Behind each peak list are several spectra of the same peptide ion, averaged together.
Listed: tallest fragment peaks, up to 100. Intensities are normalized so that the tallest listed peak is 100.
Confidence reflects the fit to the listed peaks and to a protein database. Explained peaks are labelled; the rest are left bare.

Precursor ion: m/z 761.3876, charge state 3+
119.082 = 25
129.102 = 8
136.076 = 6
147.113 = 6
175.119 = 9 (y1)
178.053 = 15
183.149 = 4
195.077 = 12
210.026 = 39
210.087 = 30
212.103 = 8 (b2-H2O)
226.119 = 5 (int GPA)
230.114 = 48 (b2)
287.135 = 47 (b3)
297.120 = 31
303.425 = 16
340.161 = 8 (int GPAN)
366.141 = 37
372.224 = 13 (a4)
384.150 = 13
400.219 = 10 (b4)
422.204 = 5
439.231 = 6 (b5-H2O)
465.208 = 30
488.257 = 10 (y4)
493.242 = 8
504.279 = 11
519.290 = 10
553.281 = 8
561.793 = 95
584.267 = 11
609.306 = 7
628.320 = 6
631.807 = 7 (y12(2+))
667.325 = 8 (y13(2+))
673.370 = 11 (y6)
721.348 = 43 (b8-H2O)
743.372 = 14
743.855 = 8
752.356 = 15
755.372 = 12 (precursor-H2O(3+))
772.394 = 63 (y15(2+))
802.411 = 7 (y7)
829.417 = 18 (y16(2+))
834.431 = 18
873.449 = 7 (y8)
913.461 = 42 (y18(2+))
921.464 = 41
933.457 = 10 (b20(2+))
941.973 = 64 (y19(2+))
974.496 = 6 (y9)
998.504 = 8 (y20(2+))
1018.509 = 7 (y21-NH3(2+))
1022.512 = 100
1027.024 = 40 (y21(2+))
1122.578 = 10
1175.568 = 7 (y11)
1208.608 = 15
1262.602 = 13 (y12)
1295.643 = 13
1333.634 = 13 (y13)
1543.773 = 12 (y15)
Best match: TQGLGPANPIASNSTAEGKAQNR - firm, 99%
Modified residues: none
Chemical formula: C93H156N32O35
Bond coverage: 16 of 22
Protein match: Probable lipoprotein YiaD (yiaD, P37665)
Protein's organism: Escherichia coli

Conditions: Sample: Escherichia coli. Fragmentation mode: HCD.